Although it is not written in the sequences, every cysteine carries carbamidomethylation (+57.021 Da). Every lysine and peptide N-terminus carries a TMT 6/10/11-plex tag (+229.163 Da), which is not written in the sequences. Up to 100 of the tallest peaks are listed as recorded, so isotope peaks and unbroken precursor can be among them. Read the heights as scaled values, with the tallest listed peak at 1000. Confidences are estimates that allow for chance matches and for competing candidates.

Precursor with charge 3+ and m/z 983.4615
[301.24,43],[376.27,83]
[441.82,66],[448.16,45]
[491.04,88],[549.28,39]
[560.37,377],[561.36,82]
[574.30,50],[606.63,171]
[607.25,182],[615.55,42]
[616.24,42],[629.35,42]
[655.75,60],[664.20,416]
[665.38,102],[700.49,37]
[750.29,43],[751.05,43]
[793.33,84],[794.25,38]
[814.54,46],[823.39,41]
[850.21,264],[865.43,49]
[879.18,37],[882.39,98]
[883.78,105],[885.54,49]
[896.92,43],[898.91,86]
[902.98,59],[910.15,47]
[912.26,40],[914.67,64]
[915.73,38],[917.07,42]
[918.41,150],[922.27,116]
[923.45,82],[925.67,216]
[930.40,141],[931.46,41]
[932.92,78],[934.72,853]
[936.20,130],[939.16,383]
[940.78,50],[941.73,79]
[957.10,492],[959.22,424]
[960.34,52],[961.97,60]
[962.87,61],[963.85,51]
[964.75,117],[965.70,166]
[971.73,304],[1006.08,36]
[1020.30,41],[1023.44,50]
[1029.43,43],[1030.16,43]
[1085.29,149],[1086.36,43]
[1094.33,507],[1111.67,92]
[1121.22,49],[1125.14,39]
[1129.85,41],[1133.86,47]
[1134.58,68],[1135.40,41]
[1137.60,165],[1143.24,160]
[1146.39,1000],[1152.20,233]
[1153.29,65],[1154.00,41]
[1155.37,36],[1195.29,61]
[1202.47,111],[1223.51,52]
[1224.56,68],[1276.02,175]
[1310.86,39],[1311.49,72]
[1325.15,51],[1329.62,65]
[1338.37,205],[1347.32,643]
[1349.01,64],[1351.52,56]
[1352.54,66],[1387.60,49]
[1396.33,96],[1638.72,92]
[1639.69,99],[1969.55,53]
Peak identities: 301.24 b1, 376.27 y1, 441.82 y6-H3PO4++, 448.16 b2, 491.04 y6++, 549.28 b3, 560.37 y3, 561.36 y3 isotope, 629.35 y4-H3PO4, 655.75 y9++, 664.20 b4, 665.38 b4 isotope, 750.29 y12-H3PO4++, 793.33 b5, 794.25 b5 isotope, 814.54 y13-H3PO4++, 850.21 y14-H3PO4++, 865.43 y5-H2O, 882.39 y6-H3PO4, 898.91 y14++, 922.27 b6, 923.45 b6 isotope, 964.75 y16-H3PO4++, 1023.44 b7, 1029.43 y17-H3PO4++, 1094.33 y18-H3PO4++, 1111.67 b18++, 1143.24 y18++, 1146.39 b19-H3PO4++, 1202.47 y20-H3PO4++, 1223.51 b9, 1276.02 y21-H3PO4++, 1351.52 b10, 1638.72 b13, 1639.69 b13 isotope
Match: AFTDEETEAQTGEGSWPRS(+79.97)PSK [0.98]
PTMs: phosphorylation on S19 | Monoisotopic mass: 2947.3643 Da | Mass error: -0.5 ppm | Share of listed intensity explained: 39% | Protein: Dystrophia myotonica WD repeat-containing protein (DMWD, Q09019) | Location: 634-655 | Observed mass: 2947.363 Da

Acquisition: Species of origin: Homo sapiens. Sample conditions: strain: HEK293T; material: cells; extract: phosphopeptide enrichment (Fe-NTA); fraction: 5. The peptides come from proteins digested with trypsin. Spectra were acquired by CID fragmentation; the instrument was Orbitrap Fusion Lumos. The fragment scans are low resolution (about ±0.5 m/z).